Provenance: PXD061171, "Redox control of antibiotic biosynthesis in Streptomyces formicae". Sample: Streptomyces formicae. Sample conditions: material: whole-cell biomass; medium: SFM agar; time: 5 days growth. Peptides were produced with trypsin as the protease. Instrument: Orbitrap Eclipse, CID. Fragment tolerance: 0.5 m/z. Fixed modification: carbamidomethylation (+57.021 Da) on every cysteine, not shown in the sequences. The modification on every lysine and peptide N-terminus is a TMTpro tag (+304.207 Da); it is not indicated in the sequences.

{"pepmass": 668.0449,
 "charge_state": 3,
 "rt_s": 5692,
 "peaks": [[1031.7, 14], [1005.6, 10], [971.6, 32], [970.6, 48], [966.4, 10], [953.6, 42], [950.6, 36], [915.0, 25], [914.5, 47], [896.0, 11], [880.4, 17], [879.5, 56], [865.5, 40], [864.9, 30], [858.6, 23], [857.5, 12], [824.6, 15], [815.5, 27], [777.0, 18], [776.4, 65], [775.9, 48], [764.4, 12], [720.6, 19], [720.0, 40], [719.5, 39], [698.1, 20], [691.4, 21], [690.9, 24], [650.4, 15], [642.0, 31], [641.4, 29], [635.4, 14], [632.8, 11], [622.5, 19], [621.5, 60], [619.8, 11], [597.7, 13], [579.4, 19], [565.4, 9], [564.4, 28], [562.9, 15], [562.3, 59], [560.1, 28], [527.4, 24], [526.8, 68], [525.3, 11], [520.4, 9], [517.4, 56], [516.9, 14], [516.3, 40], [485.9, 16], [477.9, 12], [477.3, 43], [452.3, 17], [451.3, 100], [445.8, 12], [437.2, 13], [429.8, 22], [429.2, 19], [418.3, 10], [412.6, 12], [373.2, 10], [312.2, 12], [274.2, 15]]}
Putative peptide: IVPPIEVADEDFVVR
Estimated confidence: 0.99
Competing matches: none
PTMs: only the fixed ones; Molecular formula: C86[13C]7H149N19[15N]2O27; Theoretical neutral mass: 2001.1107 Da; Matched intensity: 32%; Backbone bonds with an ion: 12 of 14; Protein: Isochorismatase (KY5_1085c, A0A291Q3K7); Protein positions: 104-118; Stretches of unproven order: P3-I5
Peak annotations: 526.8 is b7++, 562.3 is b8++, 879.5 is y7, 517.4 is b2, 914.5 is b14++, 953.6 is b6, 950.6 is y8, 864.9 is b13++, 815.5 is b12++, 880.4 is y7 13C, 274.2 is y2, 824.6 is b5, 635.4 is y5, 764.4 is y6, 525.3 is y9++, 619.8 is b9++, 373.2 is y3, 418.3 is b1, 520.4 is y4